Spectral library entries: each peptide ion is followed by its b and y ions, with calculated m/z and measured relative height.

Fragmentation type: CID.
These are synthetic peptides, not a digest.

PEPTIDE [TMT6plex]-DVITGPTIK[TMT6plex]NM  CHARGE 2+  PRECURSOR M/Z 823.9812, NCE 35
345.197 559 b1
418.249 10 y5(2+)
444.266 579 b2
466.775 10 y6(2+)
545.810 10 y8(2+)
557.350 659 b3
621.359 320 y3
658.397 420 b4
692.434 549 b9(2+)
715.419 350 b5
734.443 120 y4
749.456 999 b10(2+)
812.472 10 b6
835.491 60 y5
913.519 100 b7
932.544 519 y6
989.565 809 y7
1026.603 90 b8
1090.613 979 y8
1203.697 450 y9
1302.765 210 y10

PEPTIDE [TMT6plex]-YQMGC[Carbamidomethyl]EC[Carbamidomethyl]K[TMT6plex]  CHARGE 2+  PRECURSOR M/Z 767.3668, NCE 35
376.276 210 y1
393.234 420 b1
521.292 559 b2
536.306 519 y2
652.333 390 b3
665.349 190 y3
709.354 130 b4
825.380 170 y4
869.385 140 b5
882.401 999 y5
998.427 500 b6
1013.442 749 y6
1141.500 500 y7
1158.458 170 b7

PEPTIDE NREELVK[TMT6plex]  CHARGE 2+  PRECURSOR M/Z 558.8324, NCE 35
271.151 161 b2
321.664 18 b5(2+)
359.239 36 y4(2+)
376.276 999 y1
400.194 125 b3
423.760 36 y5(2+)
475.344 535 y2
501.811 214 y6(2+)
529.237 767 b4
588.428 660 y3
642.321 89 b5
717.471 303 y4
741.389 321 b6
846.513 500 y5

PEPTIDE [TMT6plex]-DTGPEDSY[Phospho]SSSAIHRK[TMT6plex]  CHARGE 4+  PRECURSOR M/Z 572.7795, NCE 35
266.692 20 y2(2+)
285.190 30 y5(3+)
314.201 20 y6(3+)
335.222 40 y3(2+)
343.212 50 y7(3+)
345.197 80 b1
372.223 40 y8(3+)
376.276 100 y1
391.764 90 y4(2+)
427.282 80 y5(2+)
446.245 50 b2
453.232 60 y9(3+)
470.798 220 y6(2+)
482.243 330 y10(3+)
503.266 300 b3
514.314 539 y7(2+)
520.585 200 y11(3+)
532.377 100 y2
557.830 999 y8(2+)
563.600 689 y12(3+)
595.951 100 y13(3+)
600.319 30 b4
614.958 30 y14(3+)
638.281 30 b15(3+)
648.640 70 y15(3+)
669.436 40 y3
679.345 400 y9(2+)
722.861 240 y10(2+)
729.362 330 b5
780.374 270 y11(2+)
782.520 40 y4
844.389 210 b6
878.867 10 b14(2+)
931.421 20 b7
940.589 10 y6

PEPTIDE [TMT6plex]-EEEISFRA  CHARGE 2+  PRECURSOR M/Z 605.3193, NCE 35
246.156 10 y2
359.213 180 b1
393.224 60 y3
480.257 80 y4
488.255 380 b2
560.795 999 b7(2+)
593.341 559 y5
617.298 649 b3
722.383 330 y6
730.382 500 b4
817.414 599 b5
851.426 330 y7
964.482 200 b6

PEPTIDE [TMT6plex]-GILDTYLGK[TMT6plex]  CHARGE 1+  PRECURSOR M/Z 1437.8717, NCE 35
400.276 10 b2
433.297 120 y2
513.360 80 b3
546.381 160 y3
628.387 739 b4
709.445 150 y4
729.434 250 b5
810.492 999 y5
892.498 589 b6
925.519 220 y6
1005.582 639 b7
1038.603 220 y7
1062.603 300 b8
1151.687 100 y8

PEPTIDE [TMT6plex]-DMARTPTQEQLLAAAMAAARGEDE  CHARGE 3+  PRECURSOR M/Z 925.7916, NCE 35
345.197 192 b1
352.192 58 b4(2+)
449.151 19 y4
475.206 77 y9(2+)
476.238 77 b2
547.275 38 b3
565.795 38 b8(2+)
605.253 77 y5
630.316 192 b9(2+)
676.290 77 y6
694.846 596 y14(2+)
703.376 38 b4
747.327 173 y7
750.888 768 b11(2+)
758.875 77 y15(2+)
804.424 173 b5
807.430 826 b12(2+)
818.364 423 y8
823.396 134 y16(2+)
842.948 999 b13(2+)
878.467 423 b14(2+)
887.425 77 y17(2+)
901.476 231 b6
913.985 173 b15(2+)
937.949 58 y18(2+)
949.404 231 y9
979.505 192 b16(2+)
986.476 77 y19(2+)
1002.524 77 b7
1015.024 403 b17(2+)
1020.441 269 y10
1037.000 134 y20(2+)
1050.543 134 b18(2+)
1091.479 346 y11
1115.050 19 y21(2+)
1130.583 38 b8
1150.569 38 y22(2+)
1162.516 346 y12
1216.089 211 y23(2+)
1259.625 19 b9
1275.600 269 y13
1314.657 38 b23(2+)
1387.684 58 b10
1388.684 38 y14
1516.742 58 y15

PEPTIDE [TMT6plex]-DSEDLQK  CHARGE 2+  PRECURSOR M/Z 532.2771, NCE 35
275.171 50 y2
345.197 70 b1
388.255 410 y3
432.229 30 b2
503.282 130 y4
561.272 140 b3
676.299 999 b4
719.357 50 y6
789.383 350 b5
917.441 380 b6

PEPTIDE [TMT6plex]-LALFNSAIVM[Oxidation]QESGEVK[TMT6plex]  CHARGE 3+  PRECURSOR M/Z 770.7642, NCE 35
343.254 57 b1
376.276 999 y1
414.291 69 b2
475.344 425 y2
503.274 34 y7(2+)
527.375 103 b3
576.792 80 y8(2+)
604.387 115 y3
626.326 103 y9(2+)
661.408 344 y4
674.444 92 b4
682.868 92 y10(2+)
718.387 23 y11(2+)
748.440 367 y5
761.903 92 y12(2+)
788.487 23 b5
875.519 46 b6
877.483 138 y6
892.458 23 y14(2+)
946.556 184 b7
984.519 23 y16(2+)
1005.541 80 y7
1059.640 471 b8
1152.577 69 y8
1158.708 402 b9
1251.645 23 y9
1305.744 126 b10
1364.729 23 y10
1433.802 34 b11
1562.845 11 b12

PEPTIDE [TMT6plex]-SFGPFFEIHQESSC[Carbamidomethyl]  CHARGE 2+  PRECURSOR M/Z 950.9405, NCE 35
317.202 67 b1
464.271 111 b2
482.155 67 y4
495.203 89 y8(2+)
521.292 133 b3
568.737 44 y9(2+)
610.214 133 y5
618.345 67 b4
642.272 133 y10(2+)
646.337 377 b9(2+)
690.798 111 y11(2+)
710.367 755 b10(2+)
719.309 133 y12(2+)
747.273 621 y6
765.413 444 b5
774.888 599 b11(2+)
792.843 178 y13(2+)
818.404 577 b12(2+)
860.357 555 y7
861.920 755 b13(2+)
912.482 555 b6
989.399 155 y8
1041.524 710 b7
1136.468 289 y9
1154.608 999 b8
1283.536 67 y10
1291.667 377 b9
1380.589 67 y11
1419.726 111 b10
1437.610 67 y12
1635.800 44 b12

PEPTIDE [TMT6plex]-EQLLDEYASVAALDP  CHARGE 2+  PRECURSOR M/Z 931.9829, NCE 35
486.256 250 y5
585.324 167 y6
600.355 167 b3
672.356 250 y7
713.440 333 b4
743.393 500 y8
828.466 250 b5
906.457 167 y9
957.509 83 b6
1035.499 167 y10
1120.572 333 b7
1191.609 416 b8
1278.641 167 b9
1377.710 999 b10
1448.747 83 b11
1519.784 83 b12
1747.895 416 b14